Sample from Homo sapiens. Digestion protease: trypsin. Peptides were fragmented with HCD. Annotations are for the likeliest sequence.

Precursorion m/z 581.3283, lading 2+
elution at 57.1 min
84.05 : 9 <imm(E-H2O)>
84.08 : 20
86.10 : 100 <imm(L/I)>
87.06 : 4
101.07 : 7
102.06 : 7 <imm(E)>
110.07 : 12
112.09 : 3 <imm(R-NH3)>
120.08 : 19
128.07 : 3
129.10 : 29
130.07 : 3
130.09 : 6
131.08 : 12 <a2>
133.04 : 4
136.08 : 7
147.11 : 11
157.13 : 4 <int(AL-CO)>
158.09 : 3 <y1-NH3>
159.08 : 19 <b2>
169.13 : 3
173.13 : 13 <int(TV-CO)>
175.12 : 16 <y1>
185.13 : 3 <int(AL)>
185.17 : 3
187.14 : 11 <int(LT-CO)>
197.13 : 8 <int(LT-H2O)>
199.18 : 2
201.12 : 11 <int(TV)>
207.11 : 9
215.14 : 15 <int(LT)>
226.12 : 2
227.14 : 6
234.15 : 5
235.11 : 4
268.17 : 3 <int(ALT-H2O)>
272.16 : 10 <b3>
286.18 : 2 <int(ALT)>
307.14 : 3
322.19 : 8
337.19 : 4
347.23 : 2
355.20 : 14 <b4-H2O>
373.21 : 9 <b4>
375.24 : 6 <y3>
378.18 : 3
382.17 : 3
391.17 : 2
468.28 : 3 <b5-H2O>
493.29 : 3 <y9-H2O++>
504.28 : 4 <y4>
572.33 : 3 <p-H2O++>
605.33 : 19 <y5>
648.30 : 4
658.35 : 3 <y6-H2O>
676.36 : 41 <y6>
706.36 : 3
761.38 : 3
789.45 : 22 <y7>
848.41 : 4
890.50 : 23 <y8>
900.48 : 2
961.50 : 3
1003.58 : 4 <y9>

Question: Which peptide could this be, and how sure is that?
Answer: SALTLATETVR
Posterior probability: 0.99
Alternative assignments: none found

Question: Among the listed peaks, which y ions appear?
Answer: y1, y3, y4, y5, y6, y7, y8 and y9.